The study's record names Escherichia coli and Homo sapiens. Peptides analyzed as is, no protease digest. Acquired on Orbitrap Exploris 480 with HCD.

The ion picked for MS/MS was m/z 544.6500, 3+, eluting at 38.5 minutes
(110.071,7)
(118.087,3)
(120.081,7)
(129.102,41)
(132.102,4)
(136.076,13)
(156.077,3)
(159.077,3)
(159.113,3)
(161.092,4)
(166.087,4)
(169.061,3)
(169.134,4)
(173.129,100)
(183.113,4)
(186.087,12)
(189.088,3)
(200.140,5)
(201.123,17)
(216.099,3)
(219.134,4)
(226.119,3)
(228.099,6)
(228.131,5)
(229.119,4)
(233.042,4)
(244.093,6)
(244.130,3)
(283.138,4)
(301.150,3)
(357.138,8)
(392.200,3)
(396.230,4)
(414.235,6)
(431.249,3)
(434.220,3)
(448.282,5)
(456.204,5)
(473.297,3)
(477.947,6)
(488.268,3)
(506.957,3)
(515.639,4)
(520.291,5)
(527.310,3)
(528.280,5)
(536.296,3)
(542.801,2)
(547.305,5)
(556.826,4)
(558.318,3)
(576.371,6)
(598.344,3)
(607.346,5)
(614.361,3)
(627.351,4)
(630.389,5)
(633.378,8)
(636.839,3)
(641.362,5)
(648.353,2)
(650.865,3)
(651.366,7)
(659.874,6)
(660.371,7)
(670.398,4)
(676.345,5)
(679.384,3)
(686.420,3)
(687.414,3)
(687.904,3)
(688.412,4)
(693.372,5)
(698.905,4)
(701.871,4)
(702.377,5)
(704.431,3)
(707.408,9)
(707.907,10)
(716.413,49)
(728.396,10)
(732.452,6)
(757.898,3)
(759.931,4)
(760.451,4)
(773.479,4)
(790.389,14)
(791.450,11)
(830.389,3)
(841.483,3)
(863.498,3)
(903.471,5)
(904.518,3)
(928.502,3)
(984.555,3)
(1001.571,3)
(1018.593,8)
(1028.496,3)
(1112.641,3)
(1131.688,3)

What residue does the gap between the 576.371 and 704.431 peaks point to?
The step is 128.060; glutamine (Q) has residue mass 128.059 and matches it.

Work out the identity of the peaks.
[(132.102, "y1 +I"), (219.134, "y2 +S"), (448.282, "y4 +KT"), (576.371, "y5 +K"), (704.431, "y6 +Q"), (396.230, "y7^2 +S"), (1018.593, "y9 +NL"), (1131.688, "y10 +I"), (630.389, "y11^2 +K"), (687.904, "y12^2 +D"), (716.413, "y13^2 +G"), (477.947, "y13^3"), (515.639, "y14^3 +L"), (201.123, "b2 +SL"), (614.361, "b6"), (728.396, "b7 +N"), (841.483, "b8 +L"), (928.502, "b9 +S"), (707.408, "b13^2"), (431.249, "y4-17"), (686.420, "y6-18"), (687.414, "y6-17"), (1001.571, "y9-17"), (679.384, "y12-17^2"), (707.907, "y13-17^2"), (183.113, "b2-18"), (698.905, "b13-17^2"), (173.129, "a2"), (161.092, "int. TS-28"), (189.088, "int. TS"), (216.099, "int. SQ"), (244.130, "int. DK"), (301.150, "int. GDK"), (414.235, "int. LGDK"), (688.412, "y12^2 13C")]

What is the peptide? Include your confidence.
SLGDKINLSQKKTSI - 99%
Looks chimeric with: ANINEIRQM, charge 2, m/z 544.78; its peaks: b2 186.087, y3 434.220, y4 547.305, y5 676.345, y6 790.389, y7 903.471